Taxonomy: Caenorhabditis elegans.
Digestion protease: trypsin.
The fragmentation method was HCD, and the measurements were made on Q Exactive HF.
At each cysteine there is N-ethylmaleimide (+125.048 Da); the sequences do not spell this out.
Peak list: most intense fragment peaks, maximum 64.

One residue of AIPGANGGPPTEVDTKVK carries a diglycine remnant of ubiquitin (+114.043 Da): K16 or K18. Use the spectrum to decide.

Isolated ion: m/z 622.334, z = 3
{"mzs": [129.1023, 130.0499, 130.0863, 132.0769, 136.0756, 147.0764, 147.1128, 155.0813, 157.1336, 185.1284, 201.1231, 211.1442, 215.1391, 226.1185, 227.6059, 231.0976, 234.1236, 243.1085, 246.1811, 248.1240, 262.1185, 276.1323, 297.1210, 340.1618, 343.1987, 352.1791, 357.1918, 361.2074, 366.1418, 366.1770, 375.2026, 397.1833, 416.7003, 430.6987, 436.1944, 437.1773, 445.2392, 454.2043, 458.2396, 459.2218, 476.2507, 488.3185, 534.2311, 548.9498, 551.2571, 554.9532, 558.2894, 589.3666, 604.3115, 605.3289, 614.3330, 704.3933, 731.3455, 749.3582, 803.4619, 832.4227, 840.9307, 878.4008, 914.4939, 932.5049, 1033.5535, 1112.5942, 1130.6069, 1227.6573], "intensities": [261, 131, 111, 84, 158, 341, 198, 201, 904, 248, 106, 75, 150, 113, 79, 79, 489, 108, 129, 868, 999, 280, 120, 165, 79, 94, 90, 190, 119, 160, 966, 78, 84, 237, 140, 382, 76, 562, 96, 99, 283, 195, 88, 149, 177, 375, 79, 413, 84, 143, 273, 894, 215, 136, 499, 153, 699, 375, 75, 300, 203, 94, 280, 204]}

Modification site K16, peptide AIPGANGGPPTEVDTK(+114.04)VK. Ion(s) y1 at 147.1128 and y2 at 246.1811: match for K16, no match for K18.

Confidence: almost certain, 99%
Interpreted peaks: y1 +K = 147.1128, y2 +V = 246.1811, y3 +K(+114.04) = 488.3185, y4 +T = 589.3666, y5 +D = 704.3933, y6 +V = 803.4619, y7 +E = 932.5049, y8 +T = 1033.5535, y9 +P = 1130.6069, y10 +P = 1227.6573, y10 2+ = 614.3330, y16 2+ = 840.9307, b2 +AI = 185.1284, y1-H2O = 129.1023, y1-NH3 = 130.0863, y7-H2O = 914.4939, y7-NH3 2+ = 458.2396, y9-H2O = 1112.5942, y10-H2O 2+ = 605.3289, a2 = 157.1336, PGA internal = 226.1185, GAN internal = 243.1085, PGAN internal = 340.1618, PGANG internal = 397.1833, PGANGG internal = 454.2043, DTK(+114.04) internal = 459.2218, VDTK(+114.04) internal = 558.2894